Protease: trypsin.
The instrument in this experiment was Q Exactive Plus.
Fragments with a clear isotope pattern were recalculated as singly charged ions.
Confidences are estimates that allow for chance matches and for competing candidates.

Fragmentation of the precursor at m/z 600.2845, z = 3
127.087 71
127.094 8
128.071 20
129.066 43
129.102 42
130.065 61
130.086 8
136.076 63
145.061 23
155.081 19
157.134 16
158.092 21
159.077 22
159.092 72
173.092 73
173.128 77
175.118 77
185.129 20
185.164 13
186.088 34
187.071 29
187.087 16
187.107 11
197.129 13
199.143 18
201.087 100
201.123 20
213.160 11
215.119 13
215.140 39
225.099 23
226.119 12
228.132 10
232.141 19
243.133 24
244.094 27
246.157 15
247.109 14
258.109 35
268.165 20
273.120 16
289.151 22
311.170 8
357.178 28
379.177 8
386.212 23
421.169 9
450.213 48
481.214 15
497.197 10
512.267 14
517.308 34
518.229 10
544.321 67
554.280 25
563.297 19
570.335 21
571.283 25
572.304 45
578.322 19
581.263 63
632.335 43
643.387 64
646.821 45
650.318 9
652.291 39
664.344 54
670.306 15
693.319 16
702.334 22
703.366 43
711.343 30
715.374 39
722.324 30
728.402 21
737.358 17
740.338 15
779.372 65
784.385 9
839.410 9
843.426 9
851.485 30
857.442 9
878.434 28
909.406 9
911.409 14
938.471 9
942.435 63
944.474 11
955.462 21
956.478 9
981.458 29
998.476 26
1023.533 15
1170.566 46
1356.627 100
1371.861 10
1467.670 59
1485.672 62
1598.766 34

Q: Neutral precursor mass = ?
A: The calculation (m/z − 1.00728) × 3 returns 1797.832 Da.

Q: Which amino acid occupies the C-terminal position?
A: R, that is, arginine.

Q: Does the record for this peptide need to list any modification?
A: Yes. Present: oxidation on M7.

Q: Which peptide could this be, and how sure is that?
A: AEIEGEM(ox)GDAHVGLQAR
Confidence: firm
Close rivals: none

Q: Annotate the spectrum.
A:
m/z 158.092: y1-NH3
m/z 173.092: a2
m/z 175.118: y1
m/z 201.087: b2
m/z 244.094: internal-GDA
m/z 246.157: y2
m/z 512.267: y10^2
m/z 544.321: y5
m/z 643.387: y6
m/z 650.318: y12^2
m/z 670.306: y13-NH3^2
m/z 851.485: y8
m/z 1023.533: y10
m/z 1170.566: y11
m/z 1356.627: y13
m/z 1467.670: y14-H2O
m/z 1485.672: y14
m/z 1598.766: y15

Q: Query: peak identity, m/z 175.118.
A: m/z 175.118 = y1; the last residue (R), charge 1+.

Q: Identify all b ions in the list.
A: b2.

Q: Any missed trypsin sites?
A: No, none.